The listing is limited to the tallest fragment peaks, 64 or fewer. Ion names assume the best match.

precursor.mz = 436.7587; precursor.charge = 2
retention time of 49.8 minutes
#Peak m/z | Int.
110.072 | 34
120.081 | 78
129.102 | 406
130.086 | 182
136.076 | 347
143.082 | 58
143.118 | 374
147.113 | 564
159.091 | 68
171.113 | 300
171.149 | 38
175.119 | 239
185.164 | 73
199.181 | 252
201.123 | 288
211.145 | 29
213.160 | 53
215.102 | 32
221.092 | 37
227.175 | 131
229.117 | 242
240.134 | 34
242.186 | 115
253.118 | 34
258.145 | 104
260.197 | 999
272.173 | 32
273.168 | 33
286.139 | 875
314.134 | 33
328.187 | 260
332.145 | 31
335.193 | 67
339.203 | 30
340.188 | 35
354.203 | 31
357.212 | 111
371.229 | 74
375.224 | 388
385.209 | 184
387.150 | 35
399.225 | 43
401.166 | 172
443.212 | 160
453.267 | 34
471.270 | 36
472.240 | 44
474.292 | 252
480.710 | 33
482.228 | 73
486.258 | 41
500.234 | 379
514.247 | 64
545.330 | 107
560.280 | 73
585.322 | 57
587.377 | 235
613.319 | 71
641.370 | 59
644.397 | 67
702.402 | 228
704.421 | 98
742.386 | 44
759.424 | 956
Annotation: 147.113 -> y1, 260.197 -> y2, 375.224 -> y3, 474.292 -> y4, 587.377 -> y5, 702.402 -> y6, 759.424 -> y7, 171.113 -> b2, 286.139 -> b3, 399.225 -> b4, 613.319 -> b6, 129.102 -> y1-H2O, 130.086 -> y1-NH3, 242.186 -> y2-H2O, 357.212 -> y3-H2O, 143.118 -> a2, 258.145 -> a3, 371.229 -> a4, 585.322 -> a6, 185.164 -> internal IV-CO, 201.123 -> internal DI-CO, 213.160 -> internal IV, 215.102 -> internal VD, 229.117 -> internal DI, 328.187 -> internal DIV, 385.209 -> internal GDIV, 443.212 -> internal DIVD
Shortlist: {"IGDIVDIK": 0.98}
Modifications: none
Molecular formula: C39H69N9O13
Theoretical neutral mass: 871.5015 Da
Error: +1.6 ppm
Intensity explained: 72%
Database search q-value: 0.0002
Precursor neutral mass: 871.503 Da

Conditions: Source species: Drosophila melanogaster. The proteins were cleaved with trypsin. Fragmentation by HCD; spectra measured on Q Exactive.